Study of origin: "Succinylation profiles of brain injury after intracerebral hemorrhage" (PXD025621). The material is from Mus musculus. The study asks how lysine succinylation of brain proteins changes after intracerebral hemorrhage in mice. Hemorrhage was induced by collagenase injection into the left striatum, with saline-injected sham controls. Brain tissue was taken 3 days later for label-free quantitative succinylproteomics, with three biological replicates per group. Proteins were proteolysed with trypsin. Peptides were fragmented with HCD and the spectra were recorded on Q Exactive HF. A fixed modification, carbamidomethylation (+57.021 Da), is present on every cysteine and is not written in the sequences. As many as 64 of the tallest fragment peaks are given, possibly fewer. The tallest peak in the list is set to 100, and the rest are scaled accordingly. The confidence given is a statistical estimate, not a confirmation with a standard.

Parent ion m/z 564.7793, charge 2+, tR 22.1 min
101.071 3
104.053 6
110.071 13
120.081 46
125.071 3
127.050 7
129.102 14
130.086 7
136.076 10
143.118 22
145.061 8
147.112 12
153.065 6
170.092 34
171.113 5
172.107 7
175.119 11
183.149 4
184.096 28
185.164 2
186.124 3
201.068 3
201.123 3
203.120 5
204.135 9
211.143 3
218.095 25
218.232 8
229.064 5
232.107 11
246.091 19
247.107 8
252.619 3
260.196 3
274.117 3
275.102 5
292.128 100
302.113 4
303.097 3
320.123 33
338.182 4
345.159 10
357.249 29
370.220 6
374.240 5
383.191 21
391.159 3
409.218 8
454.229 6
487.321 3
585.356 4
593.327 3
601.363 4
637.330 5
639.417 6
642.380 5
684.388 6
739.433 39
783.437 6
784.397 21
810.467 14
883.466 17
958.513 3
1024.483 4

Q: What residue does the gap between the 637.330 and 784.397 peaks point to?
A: Spacing 147.067 -> phenylalanine (F), residue mass 147.068.

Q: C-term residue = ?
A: Arginine, symbol R.

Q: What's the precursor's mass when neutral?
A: Multiplying (m/z − 1.00728) by 2 gives a neutral mass of 1127.544 Da.

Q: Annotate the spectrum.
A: 175.119 is y1; 338.182 is y2; 409.218 is y3; 637.330 is y4; 784.397 is y5; 883.466 is y6; 246.091 is b2; 345.159 is b3; 229.064 is b2-NH3; 218.095 is a2; 104.053 is imm(M); 120.081 is imm(F); 136.076 is imm(Y)

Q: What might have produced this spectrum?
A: {"NMVFK[Succinyl]AYR": 0.99}

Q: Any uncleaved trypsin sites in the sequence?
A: No.

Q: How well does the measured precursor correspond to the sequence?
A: Error in ppm: +0.6 (calculated m/z 564.7790).

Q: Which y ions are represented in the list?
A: y1, y2, y3, y4, y5 and y6.

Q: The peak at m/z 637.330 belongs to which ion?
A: The peak at m/z 637.330 is the ion y4, which here means the last 4 residues (KAYR), charge 1+.